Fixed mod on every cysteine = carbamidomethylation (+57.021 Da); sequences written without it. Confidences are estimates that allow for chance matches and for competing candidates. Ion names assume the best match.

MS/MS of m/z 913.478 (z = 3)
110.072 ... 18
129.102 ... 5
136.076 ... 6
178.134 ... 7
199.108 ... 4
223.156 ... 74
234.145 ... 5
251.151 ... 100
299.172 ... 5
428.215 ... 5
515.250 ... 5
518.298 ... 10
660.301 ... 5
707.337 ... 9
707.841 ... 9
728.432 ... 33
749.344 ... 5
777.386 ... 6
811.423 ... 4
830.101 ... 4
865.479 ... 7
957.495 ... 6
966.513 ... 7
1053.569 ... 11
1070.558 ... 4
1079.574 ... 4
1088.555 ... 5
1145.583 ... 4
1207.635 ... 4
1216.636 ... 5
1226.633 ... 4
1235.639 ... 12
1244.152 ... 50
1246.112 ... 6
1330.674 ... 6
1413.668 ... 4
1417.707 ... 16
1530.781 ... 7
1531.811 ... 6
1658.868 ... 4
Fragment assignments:
234.145 → y2 +SK
518.298 → y5 +GNL
728.432 → y7 +PI
1053.569 → y10 +STH
1216.636 → y11 +Y
1330.674 → y12 +N
1417.707 → y13 +S
1530.781 → y14 +L
1658.868 → y15 +Q
1088.555 → y20(2+)
1244.152 → y23(2+) +PTI
251.151 → b2 +HL
1079.574 → b10
1207.635 → b11 +Q
129.102 → y1-H2O
1235.639 → y23-NH3(2+)
223.156 → a2
199.108 → internal PT
110.072 → Imm-H
136.076 → Imm-Y
Proposed sequence: HLPTISSETLQLSNYSTHPIGNLSK picked at isotope +1 (prob. 90%)
Molecular formula: C120H193N33O40; Calculated mass: 2736.4083 Da; Intensity explained: 77%; Backbone bonds with an ion: 11 of 24; Protein match: Mediator of RNA polymerase II transcription subunit 14 (MED14, O60244); Protein positions: 511-535; Precursor neutral mass: 2737.412 Da (M+1 peak); Order not shown by the fragments: H1-L2, P3-I5, S6-L10, S16-H18, P19-I20, G21-L23, S24-K25

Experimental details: The sample originates from Homo sapiens. The protease here was trypsin. Fragmentation was done with HCD.